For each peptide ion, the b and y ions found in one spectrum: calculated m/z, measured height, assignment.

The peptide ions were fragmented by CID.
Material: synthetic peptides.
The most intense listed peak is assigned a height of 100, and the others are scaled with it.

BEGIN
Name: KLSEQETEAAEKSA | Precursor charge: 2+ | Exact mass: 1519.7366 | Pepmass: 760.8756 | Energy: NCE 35
Ion m/z   Abund     Ion
672.836   100       b(12)++
716.352   81        b(13)++
1216.569  74        b(11)+
1087.527  38        b(10)+
1016.490  19        b(9)+
576.299   16        y(6)+
945.452   16        b(8)+
1279.565  16        y(12)+
715.362   14        b(6)+
305.182   12        y(3)+
458.261   12        b(4)+
544.267   12        b(10)++
434.225   7         y(4)+
596.770   7         y(11)++
696.828   7         y(13)++
705.341   7         y(7)+
935.432   7         y(9)+
242.186   5         b(2)+
505.262   5         y(5)+
586.320   5         b(5)+
806.389   5         y(8)+
816.410   5         b(7)+
1063.490  5         y(10)+
1192.533  5         y(11)+
1392.649  5         y(13)+
329.218   3         b(3)+
508.748   3         b(9)++
608.788   3         b(11)++
640.286   3         y(12)++
END

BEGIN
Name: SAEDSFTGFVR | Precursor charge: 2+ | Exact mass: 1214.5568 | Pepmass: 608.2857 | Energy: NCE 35
Ion m/z   Abund     Ion
579.325   100       y(5)+
478.277   95        y(4)+
726.393   64        y(6)+
928.452   61        y(8)+
529.251   56        y(9)++
813.425   45        y(7)+
274.187   33        y(2)+
738.294   32        b(7)+
490.178   29        b(5)+
1057.495  26        y(9)+
421.256   23        y(3)+
637.246   23        b(6)+
403.146   21        b(4)+
942.384   18        b(9)+
1041.452  16        b(10)+
288.119   13        b(3)+
795.316   10        b(8)+
564.770   6         y(10)++
175.119   4         y(1)+
407.216   2         y(7)++
END

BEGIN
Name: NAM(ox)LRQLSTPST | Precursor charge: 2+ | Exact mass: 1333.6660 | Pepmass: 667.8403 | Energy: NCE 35
Ion m/z   Abund     Ion
1031.530  100       b(9)+
304.150   42        y(3)+
608.311   26        b(11)++
843.451   25        b(7)+
930.483   18        b(8)+
405.198   10        y(4)+
492.230   6         y(5)+
602.308   6         b(5)+
564.795   4         b(10)++
605.314   4         y(6)+
516.269   3         b(9)++
575.300   3         y(10)++
610.819   2         y(11)++
730.366   2         b(6)+
733.373   2         y(7)+
889.474   2         y(8)+
1002.558  2         y(9)+
333.123   1         b(3)+
446.207   1         b(4)+
END

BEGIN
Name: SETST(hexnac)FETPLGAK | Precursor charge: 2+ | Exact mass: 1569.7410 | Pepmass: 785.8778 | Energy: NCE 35
Ion m/z   Abund     Ion
862.467   100       y(8)+
586.356   86        y(6)+
715.398   65        y(7)+
485.308   53        y(5)+
318.130   14        b(3)+
677.840   11        y(11)++
1166.594  11        y(9)+
985.400   9         b(7)+
275.171   8         y(3)+
742.362   5         y(12)++
405.162   4         b(4)+
1253.626  4         y(10)+
583.801   3         y(9)++
388.255   2         y(4)+
431.737   2         y(8)++
709.289   2         b(5)+
1086.447  2         b(8)+
1424.643  2         b(12)+
293.682   1         y(6)++
856.357   1         b(6)+
END

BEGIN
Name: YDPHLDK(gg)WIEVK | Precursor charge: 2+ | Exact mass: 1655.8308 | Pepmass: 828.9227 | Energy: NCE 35
Ion m/z   Abund     Ion
689.878   100       y(10)++
916.525   4         y(6)+
1031.552  4         y(7)+
1144.636  4         y(8)+
641.351   3         y(9)++
755.870   2         b(11)++
488.308   1         y(4)+
626.293   1         b(5)+
674.387   1         y(5)+
741.320   1         b(6)+
1282.621  1         b(9)+
1411.664  1         b(10)+
END

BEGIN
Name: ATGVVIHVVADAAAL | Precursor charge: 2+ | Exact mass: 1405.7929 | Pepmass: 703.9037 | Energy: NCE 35
Ion m/z   Abund     Ion
638.356   100       b(14)++
602.838   80        b(13)++
567.319   24        b(12)++
589.351   12        y(12)++
876.530   10        b(9)+
947.567   10        b(10)+
1133.631  10        b(12)+
531.277   8         y(6)+
1062.594  8         b(11)+
539.816   6         y(11)++
630.346   6         y(7)+
668.385   6         y(14)++
1204.668  6         b(13)+
274.176   2         y(3)+
329.182   2         b(4)+
345.213   2         y(4)+
460.240   2         y(5)+
678.393   2         b(7)+
777.462   2         b(8)+
END

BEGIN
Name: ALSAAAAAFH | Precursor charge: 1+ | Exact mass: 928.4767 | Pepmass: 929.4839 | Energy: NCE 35
Ion m/z   Abund     Ion
774.414   100       b(9)+
627.346   86        b(8)+
556.309   53        b(7)+
658.331   44        y(7)+
745.363   37        y(8)+
445.219   33        y(4)+
587.294   32        y(6)+
374.182   31        y(3)+
516.257   29        y(5)+
485.272   13        b(6)+
303.145   12        y(2)+
414.235   5         b(5)+
858.447   3         y(9)+
343.198   1         b(4)+
END

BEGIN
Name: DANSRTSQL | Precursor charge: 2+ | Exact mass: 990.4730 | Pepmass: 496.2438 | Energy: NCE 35
Ion m/z   Abund     Ion
430.696   100       b(8)++
544.247   33        b(5)+
860.386   33        b(8)+
403.212   27        y(7)++
732.327   26        b(7)+
448.240   24        y(4)+
805.416   19        y(7)+
260.160   15        y(2)+
645.295   15        b(6)+
691.373   15        y(6)+
187.071   10        b(2)+
347.193   8         y(3)+
604.341   6         y(5)+
388.146   5         b(4)+
366.667   4         b(7)++
438.730   4         y(8)++
301.114   3         b(3)+
END

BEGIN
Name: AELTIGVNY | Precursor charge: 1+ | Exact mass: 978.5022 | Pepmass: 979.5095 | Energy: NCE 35
Ion m/z   Abund     Ion
666.346   100       y(6)+
684.393   41        b(7)+
798.436   24        b(8)+
565.298   20        y(5)+
528.303   12        b(5)+
779.430   10        y(7)+
585.324   5         b(6)+
314.171   4         b(3)+
452.214   4         y(4)+
415.219   3         b(4)+
296.124   2         y(2)+
395.193   1         y(3)+
END

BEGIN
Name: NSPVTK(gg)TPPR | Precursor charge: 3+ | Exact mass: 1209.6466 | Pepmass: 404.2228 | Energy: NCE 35
Ion m/z   Abund     Ion
505.293   100       y(8)++
369.224   49        y(3)+
202.082   17        b(2)+
470.272   17        y(4)+
421.722   16        b(7)++
398.203   15        b(4)+
548.809   12        y(9)++
356.709   10        y(5)++
371.198   7         b(6)++
499.251   7         b(5)+
175.119   4         y(1)+
185.116   4         y(3)++
235.640   4         y(4)++
272.172   4         y(2)+
456.767   3         y(7)++
407.233   1         y(6)++
END

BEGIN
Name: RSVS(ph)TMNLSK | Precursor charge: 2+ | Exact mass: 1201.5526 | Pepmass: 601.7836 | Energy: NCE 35
Ion m/z   Abund     Ion
592.312   100       y(5)+
430.683   79        y(7)++
693.360   16        y(6)+
969.422   11        b(8)+
244.140   10        b(2)+
461.272   10        y(4)+
234.145   9         y(2)+
485.215   8         b(8)++
428.673   6         b(7)++
856.338   6         b(7)+
371.651   5         b(6)++
959.427   5         y(8)+
347.229   4         y(3)+
523.733   4         y(9)++
528.731   4         b(9)++
742.295   4         b(6)+
860.358   4         y(7)+
343.209   3         b(3)+
480.217   3         y(8)++
1056.454  3         b(9)+
510.207   2         b(4)+
296.660   1         y(5)++
1046.459  1         y(9)+
END

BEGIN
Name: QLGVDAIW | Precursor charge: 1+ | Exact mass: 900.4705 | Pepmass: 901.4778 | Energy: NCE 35
Ion m/z   Abund     Ion
697.388   100       b(7)+
584.304   54        b(6)+
513.267   5         b(5)+
398.240   4         b(4)+
660.335   4         y(6)+
773.419   3         y(7)+
318.181   2         y(2)+
END

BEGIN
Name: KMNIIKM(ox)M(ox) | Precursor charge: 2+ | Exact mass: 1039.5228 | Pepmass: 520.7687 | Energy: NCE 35
Ion m/z   Abund     Ion
912.435   100       y(7)+
554.268   85        y(4)+
781.395   75        y(6)+
441.184   69        y(3)+
456.721   62        y(7)++
728.449   62        b(6)+
600.354   58        b(5)+
313.089   49        y(2)+
487.270   45        b(4)+
667.352   29        y(5)+
260.143   18        b(2)+
875.484   17        b(7)+
374.186   9         b(3)+
438.246   9         b(7)++
166.053   8         y(1)+
277.637   2         y(4)++
391.201   2         y(6)++
END